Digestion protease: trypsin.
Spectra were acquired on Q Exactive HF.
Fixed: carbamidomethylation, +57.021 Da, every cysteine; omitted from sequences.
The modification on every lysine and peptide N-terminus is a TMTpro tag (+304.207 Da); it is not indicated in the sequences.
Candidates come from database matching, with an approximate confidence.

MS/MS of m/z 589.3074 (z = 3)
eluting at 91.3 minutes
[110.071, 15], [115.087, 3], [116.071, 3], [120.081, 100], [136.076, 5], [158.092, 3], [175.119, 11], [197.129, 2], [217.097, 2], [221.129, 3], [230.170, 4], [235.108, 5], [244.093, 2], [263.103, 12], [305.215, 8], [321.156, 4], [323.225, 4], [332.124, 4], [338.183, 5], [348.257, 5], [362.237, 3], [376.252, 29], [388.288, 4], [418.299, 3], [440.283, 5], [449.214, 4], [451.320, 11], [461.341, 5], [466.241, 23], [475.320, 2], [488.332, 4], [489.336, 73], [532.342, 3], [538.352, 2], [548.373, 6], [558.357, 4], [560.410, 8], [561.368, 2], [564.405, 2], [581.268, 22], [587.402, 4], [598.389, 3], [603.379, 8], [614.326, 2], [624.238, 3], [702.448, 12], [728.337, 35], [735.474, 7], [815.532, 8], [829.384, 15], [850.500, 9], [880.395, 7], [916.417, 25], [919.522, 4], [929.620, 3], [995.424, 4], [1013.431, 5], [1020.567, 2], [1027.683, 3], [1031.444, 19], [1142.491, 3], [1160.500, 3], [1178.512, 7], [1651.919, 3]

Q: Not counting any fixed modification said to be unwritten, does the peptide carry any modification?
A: No, none.

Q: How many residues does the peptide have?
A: 12 residues long.

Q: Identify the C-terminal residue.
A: Arginine (R).

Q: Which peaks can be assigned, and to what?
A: y1 +R 175.119, y2 +Y 338.183, y3 +Q 466.241, y4 +D 581.268, y5 +F 728.337, y6 +T 829.384, y7 +S 916.417, y8 +D 1031.444, y9 +F 1178.512, b1 +A 376.252, b2 +L 489.336, b4 +VF 735.474, b5 +D 850.500, y1-NH3 158.092, y2-NH3 321.156, y3-NH3 449.214, y8-H2O 1013.431, y9-H2O 1160.500, b6-H2O 919.522, b7-H2O 1020.567, a1 348.257, a2 461.341, a3 560.410, int FD-CO 235.108, int DQ 244.093, int FD 263.103, imm(F) 120.081, imm(Y) 136.076, intact tag 305.215

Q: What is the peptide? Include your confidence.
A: {"ALVFDSTFDQYR": 0.99}

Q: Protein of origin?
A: Similar to expressed sequence AA407526 isoform a (Predicted) (Guf1, A6JD91), residues 246 to 257.

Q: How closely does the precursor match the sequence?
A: m/z (calc) = 589.3075; error = -0.2 ppm.

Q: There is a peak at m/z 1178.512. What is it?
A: You are looking at y9 at m/z 1178.512, which corresponds to the last 9 residues (FDSTFDQYR), charge 1+.

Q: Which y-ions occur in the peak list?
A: y1, y2, y3, y4, y5, y6, y7, y8 and y9.